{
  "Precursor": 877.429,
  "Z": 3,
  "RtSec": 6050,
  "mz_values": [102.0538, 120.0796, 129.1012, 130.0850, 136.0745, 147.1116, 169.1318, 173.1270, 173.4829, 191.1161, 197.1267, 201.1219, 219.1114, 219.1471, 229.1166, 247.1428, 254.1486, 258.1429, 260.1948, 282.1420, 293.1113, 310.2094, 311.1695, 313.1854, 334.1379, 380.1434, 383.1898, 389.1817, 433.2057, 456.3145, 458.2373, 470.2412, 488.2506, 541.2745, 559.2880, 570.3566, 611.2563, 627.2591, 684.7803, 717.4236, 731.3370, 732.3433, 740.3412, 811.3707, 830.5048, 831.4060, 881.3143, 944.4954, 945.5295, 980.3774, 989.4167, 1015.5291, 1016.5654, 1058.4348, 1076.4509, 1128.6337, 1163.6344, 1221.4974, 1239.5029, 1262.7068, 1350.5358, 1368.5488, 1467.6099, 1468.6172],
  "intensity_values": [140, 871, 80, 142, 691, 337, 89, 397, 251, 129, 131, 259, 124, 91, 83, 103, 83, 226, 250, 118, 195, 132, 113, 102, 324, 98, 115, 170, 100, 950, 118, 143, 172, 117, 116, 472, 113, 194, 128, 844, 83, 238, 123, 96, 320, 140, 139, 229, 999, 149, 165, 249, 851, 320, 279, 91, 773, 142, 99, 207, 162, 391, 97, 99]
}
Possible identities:
1. TVGMVAGDEESYEVFADLFNPVIK (0.99)
Mods: none | Calculated mass: 2629.2622 Da | Neutral mass: 2629.265 Da
What each peak is:
- 147.1116: y1
- 260.1948: y2
- 456.3145: y4
- 570.3566: y5
- 717.4236: y6
- 830.5048: y7
- 945.5295: y8
- 1016.5654: y9
- 1163.6344: y10
- 1262.7068: y11
- 201.1219: b2
- 258.1429: b3
- 389.1817: b4
- 488.2506: b5
- 559.2880: b6
- 731.3370: b8
- 989.4167: b10
- 1076.4509: b11
- 1239.5029: b12
- 1368.5488: b13
- 1467.6099: b14
- 129.1012: y1-H2O
- 130.0850: y1-NH3
- 470.2412: b5-H2O
- 541.2745: b6-H2O
- 1058.4348: b11-H2O
- 1221.4974: b12-H2O
- 1350.5358: b13-H2O
- 173.1270: a2
- 169.1318: PV-CO internal
- 191.1161: FA-CO internal
- 197.1267: PV internal
- 219.1114: FA internal
- 219.1471: VF-CO internal
- 229.1166: EV internal
- 247.1428: VF internal
- 293.1113: YE internal
- 310.2094: PVI internal
- 311.1695: NPV internal
- 334.1379: FAD internal
- 380.1434: ESY internal
- 433.2057: VFAD internal
- 458.2373: FNPV internal
- 102.0538: imm. E
- 120.0796: imm. F
- 136.0745: imm. Y
- 1468.6172: b14 13C

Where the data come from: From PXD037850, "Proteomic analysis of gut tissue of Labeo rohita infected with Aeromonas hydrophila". The sample originates from Labeo rohita. Conditions of this sample: material: intestine tissue; treatment: vehicle (PBS injection); time: 48 hours post infection. Digest: trypsin. MS/MS on Orbitrap Fusion, fragmentation by HCD.